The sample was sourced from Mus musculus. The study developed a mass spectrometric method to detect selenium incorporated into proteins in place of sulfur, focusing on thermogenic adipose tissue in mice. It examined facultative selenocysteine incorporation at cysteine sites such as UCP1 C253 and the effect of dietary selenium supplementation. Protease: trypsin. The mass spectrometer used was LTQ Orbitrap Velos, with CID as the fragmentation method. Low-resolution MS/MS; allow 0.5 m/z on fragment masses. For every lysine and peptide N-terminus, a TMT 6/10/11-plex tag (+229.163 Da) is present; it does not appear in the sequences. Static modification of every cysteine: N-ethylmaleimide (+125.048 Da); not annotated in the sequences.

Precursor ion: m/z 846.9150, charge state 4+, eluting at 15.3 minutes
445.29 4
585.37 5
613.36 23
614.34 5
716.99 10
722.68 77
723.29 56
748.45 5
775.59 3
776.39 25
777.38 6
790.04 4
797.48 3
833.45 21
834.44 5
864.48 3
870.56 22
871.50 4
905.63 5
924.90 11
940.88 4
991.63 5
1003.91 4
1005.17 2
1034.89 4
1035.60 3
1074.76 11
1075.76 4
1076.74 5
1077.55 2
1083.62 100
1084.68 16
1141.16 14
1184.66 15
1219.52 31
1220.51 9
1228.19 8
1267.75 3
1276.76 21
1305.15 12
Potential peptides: {"TGGPAYGPSSDPSTASETESEKREESNR": "very strong, 99%"}
Molecular formula: C133[13C]8H224N38[15N]2O56; Calculated monoisotopic mass: 3383.6119 Da; Mass error: +5.6 ppm; Explained intensity: 81%; Bonds covered: 13 of 27; Protein match: RNA-binding protein FXR2 (Fxr2, Q9WVR4); Organism: Mus musculus; Residues whose order the peaks leave open: T1-G3, P4-A5, S16-E17, T18-R28
Annotated peaks: 1083.62 (y17++); 722.68 (y17+++); 1219.52 (b11); 776.39 (b6); 613.36 (b5); 870.56 (y22+++); 833.45 (b7); 1276.76 (y8 or y21++); 1184.66 (y19++); 1141.16 (y18++); 1305.15 (y22++); 924.90 (y23+++); 1074.76 (y17-H2O++); 716.99 (y17-H2O+++ or y17-NH3+++); 1220.51 (b11 isotope); 1228.19 (y20++); 777.38 (b6 isotope); 905.63 (y13++); 834.44 (b7 isotope); 991.63 (y15++); 748.45 (a6); 585.37 (a5); 614.34 (b5 isotope); 445.29 (b3); 1034.89 (y16++); 940.88 (y14++); 797.48 (y11++); 1267.75 (y21-H2O++)